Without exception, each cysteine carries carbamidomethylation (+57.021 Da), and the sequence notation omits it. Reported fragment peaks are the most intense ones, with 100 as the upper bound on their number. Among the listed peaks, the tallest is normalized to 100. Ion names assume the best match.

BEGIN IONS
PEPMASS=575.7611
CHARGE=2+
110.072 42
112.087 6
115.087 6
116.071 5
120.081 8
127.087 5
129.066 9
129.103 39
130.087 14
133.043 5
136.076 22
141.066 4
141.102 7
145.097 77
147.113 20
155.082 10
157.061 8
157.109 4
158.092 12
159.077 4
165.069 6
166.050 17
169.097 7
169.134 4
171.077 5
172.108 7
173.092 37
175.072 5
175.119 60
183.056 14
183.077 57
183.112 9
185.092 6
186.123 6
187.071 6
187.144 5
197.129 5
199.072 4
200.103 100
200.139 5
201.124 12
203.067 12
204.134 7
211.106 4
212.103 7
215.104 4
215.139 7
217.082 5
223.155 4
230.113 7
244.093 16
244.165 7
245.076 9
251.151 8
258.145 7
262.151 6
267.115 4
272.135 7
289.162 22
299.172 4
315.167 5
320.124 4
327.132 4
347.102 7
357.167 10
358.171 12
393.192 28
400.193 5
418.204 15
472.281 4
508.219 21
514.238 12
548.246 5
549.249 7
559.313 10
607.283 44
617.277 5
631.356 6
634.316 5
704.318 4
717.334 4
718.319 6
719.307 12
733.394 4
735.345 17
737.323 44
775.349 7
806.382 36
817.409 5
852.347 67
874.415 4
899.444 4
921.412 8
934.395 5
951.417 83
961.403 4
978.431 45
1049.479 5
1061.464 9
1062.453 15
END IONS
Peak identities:
- 112.09: R-NH3 immonium
- 145.10: a2
- 155.08: b2-H2O
- 157.11: y1-H2O
- 158.09: y1-NH3
- 173.09: b2
- 175.12: y1
- 212.10: b3-H2O
- 230.11: b3
- 244.09: internal AGD
- 262.15: y2
- 299.17: internal AQV
- 327.13: b4-H2O
- 393.19: y3
- 508.22: y4
- 607.28: y5
- 717.33: y6-H2O
- 718.32: y6-NH3
- 735.35: y6
- 806.38: y7
- 921.41: y8
- 961.40: y9-NH3
- 978.43: y9
- 1049.48: y10
Likeliest peptide: TAGDAQVDMSR
Confidence: secure, 99%
Other contenders: none close
Modifications: none | Formula: C44H75N15O19S | Explained intensity: 33% | Backbone bonds with an ion: 10 of 10 | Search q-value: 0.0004 | Termini: one end was not made by the enzyme | Order taken from the database: none

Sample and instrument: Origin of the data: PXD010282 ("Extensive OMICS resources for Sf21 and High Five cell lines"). Organisms in this study: Spodoptera frugiperda and Trichoplusia ni. The sample: strain: Sf21; material: cells; extract: tryptic peptides, high pH reversed-phase prefractionated; method: MaxQuant Andromeda peak list, HCD FTMS. Enzyme: trypsin. Processing: isotope clusters collapsed and converted to charge 1; other peaks left as measured.